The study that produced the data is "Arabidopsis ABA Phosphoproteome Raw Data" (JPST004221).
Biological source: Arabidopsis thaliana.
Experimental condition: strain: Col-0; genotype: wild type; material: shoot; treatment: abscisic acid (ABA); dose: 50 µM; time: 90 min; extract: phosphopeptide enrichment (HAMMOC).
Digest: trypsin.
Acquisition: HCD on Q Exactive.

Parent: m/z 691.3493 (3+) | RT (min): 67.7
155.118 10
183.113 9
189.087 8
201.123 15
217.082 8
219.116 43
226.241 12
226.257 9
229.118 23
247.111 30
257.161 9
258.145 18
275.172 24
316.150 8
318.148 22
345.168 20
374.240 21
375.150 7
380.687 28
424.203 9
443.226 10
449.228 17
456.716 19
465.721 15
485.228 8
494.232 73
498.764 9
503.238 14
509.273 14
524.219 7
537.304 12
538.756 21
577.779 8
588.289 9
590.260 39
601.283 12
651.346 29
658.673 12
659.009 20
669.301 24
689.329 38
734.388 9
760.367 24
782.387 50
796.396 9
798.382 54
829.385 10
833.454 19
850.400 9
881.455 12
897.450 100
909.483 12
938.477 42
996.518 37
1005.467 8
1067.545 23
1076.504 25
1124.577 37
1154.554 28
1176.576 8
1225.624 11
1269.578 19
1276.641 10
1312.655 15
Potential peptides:
- M(+15.99)VASGQVASTGAVVM(+15.99)NYVQK (high)
Theoretical neutral mass: 2071.0078 Da
Bond coverage: 15 of 19
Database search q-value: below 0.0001
Residues the ladder does not order: M1-V2, S4-Q6, Q19-K20
Interpreted peaks: 183.113 = b(2)-CH4SO, 189.087 = int. ST, 219.116 = a(2), 247.111 = b(2), 257.161 = y(2)-H2O, 258.145 = y(2)-NH3, 275.172 = y(2), 318.148 = b(3), 374.240 = y(3), 449.228 = y(7)++, 498.764 = y(8)++, 524.219 = int. VM(+15.99)NY, 537.304 = y(4), 590.260 = b(6), 651.346 = y(5), 689.329 = b(7), 734.388 = y(6)-CH4SO, 760.367 = b(8), 798.382 = y(6), 829.385 = b(9)-H2O, 833.454 = y(7)-CH4SO, 897.450 = y(7), 996.518 = y(8), 1005.467 = b(11), 1076.504 = b(12), 1124.577 = y(10), 1225.624 = y(11), 1312.655 = y(12)
Probable co-eluting peptide: IDSEGVLC(+57.02)GASFK [z=2] - 229.118 = b(2), 316.150 = b(3), 509.273 = y(5), 601.283 = b(6), 669.301 = y(6), 782.387 = y(7), 881.455 = y(8), 938.477 = y(9), 1154.554 = y(11), 1269.578 = y(12)